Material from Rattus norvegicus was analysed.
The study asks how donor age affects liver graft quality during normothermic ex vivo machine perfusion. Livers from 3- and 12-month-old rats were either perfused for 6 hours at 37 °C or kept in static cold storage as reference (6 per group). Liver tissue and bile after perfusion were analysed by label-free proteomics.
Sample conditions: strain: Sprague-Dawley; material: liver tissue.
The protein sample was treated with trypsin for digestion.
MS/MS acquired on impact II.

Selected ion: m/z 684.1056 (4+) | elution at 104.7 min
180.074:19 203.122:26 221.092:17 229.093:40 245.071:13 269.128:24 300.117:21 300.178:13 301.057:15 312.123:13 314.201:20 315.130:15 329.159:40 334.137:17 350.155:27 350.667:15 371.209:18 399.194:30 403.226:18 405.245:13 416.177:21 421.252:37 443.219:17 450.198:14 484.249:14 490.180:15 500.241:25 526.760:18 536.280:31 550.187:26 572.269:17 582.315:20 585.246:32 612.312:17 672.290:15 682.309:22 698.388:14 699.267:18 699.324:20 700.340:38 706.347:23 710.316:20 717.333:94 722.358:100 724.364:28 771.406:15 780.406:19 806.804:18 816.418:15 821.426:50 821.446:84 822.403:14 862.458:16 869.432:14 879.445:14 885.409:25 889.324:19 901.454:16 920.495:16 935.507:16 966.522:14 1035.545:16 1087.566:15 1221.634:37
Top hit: QDATSTIVSIANNVVGQTLVWDFVR
Certainty: 0.90
Elemental formula: C121H193N33O39 | Monoisotopic mass: 2732.4133 Da | Precursor error: -7.3 ppm | Cleavages seen: 11 of 24 | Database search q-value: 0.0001 | Protein's organism: Rattus norvegicus | Neutral mass: 2732.393 Da | Order taken from the database: Q1-A3, S5-I7, S9-A11, N12-G16, T18-L19, F23-R25
Fragment annotation: 315.13 [b3], 399.19 [ANNV internal], 416.18 [b4], 421.25 [y3], 536.28 [y4], 582.32 [y9^2], 699.32 [b7-18], 717.33 [b7], 722.36 [y5], 816.42 [b8], 821.43 [y6], 1035.55 [y8], 1087.57 [b11]